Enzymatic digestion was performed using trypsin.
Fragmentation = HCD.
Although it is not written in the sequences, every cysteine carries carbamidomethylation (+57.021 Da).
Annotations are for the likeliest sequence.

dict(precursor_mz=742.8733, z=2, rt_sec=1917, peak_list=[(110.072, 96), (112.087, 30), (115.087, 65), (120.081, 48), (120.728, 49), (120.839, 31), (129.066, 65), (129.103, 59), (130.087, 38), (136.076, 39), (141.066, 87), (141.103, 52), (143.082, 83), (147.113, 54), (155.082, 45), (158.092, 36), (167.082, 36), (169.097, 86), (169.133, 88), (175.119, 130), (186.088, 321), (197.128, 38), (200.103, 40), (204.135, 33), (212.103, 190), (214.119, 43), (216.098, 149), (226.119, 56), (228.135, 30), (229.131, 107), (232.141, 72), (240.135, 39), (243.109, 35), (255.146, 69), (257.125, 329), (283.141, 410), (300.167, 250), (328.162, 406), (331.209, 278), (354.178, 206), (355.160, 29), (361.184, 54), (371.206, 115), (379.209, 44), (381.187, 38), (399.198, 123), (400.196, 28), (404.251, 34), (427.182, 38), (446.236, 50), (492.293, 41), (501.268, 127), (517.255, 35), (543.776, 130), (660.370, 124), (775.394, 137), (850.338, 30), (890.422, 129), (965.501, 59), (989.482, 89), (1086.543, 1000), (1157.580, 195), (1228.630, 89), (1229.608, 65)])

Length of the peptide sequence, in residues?
Residue count: 16.

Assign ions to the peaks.
y1+ 175.12, y2+ 232.14, y3+ 331.21, y4+ 446.24, y6+ 660.37, y7+ 775.39, y8+ 890.42, y9+ 989.48, y10+ 1086.54, y10++ 543.78, y11+ 1157.58, b3+ 186.09, b4+ 257.13, b5+ 328.16, b6+ 399.20, b6-H2O+ 381.19, a3+ 158.09, a4+ 229.13, a5+ 300.17, a6+ 371.21, internal AA-CO 115.09, internal GA 129.07, internal AP-CO 141.10, internal AA 143.08, internal AP 169.10, internal PV-CO 169.13, internal PV 197.13, internal GAA 200.10, internal AAA 214.12, internal AAP 240.14, internal PVDD 427.18, Imm-R-NH3 112.09

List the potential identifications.
GGAAAAPVDDTIDVGR, 99%

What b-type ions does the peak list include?
b3, b4, b5 and b6.